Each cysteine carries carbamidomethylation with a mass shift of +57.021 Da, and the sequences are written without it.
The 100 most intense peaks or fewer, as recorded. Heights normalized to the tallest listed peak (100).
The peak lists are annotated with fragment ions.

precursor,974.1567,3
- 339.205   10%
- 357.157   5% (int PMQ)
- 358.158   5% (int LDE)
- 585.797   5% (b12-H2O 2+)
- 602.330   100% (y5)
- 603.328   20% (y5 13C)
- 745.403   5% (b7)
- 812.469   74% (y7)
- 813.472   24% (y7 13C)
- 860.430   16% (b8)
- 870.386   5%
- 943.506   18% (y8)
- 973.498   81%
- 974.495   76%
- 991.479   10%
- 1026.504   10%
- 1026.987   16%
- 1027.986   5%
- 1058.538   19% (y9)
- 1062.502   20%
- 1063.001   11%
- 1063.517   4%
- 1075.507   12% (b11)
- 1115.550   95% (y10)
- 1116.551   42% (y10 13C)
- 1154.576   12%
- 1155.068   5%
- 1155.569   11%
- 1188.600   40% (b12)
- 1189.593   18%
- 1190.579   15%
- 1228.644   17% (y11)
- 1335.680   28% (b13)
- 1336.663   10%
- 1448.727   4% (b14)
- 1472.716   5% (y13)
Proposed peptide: AGRFELAN[+0.9840]GGTLFLDEIGDMPLPMQVK
Est. probability: 85%
Mods: deamidation on N8 | Mass error: -1.0 ppm | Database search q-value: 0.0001 | Precursor neutral mass: 2919.448 Da | Order not fixed by the main ion series: A1-A7, G9-T11, D15-E16, P21-L22, P23-K27

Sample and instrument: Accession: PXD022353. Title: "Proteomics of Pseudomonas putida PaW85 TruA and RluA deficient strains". The sample under study is from Pseudomonas putida KT2440. Cells grown in M9 glucose + casamino acids to mid-log (OD580 ~1.0); whole-cell proteome trypsin digested; label-free LC-MS/MS on Agilent 1200 nanoLC with LTQ Orbitrap XL; MaxQuant/Perseus quantification. Recorded for this sample: strain: PaW85 (KT2440 isogenic); material: whole cells; genotype: wild type; medium: M9 glucose + casamino acids; time: mid-log phase. Digestion was done with trypsin. The instrument in this experiment was LTQ Orbitrap XL.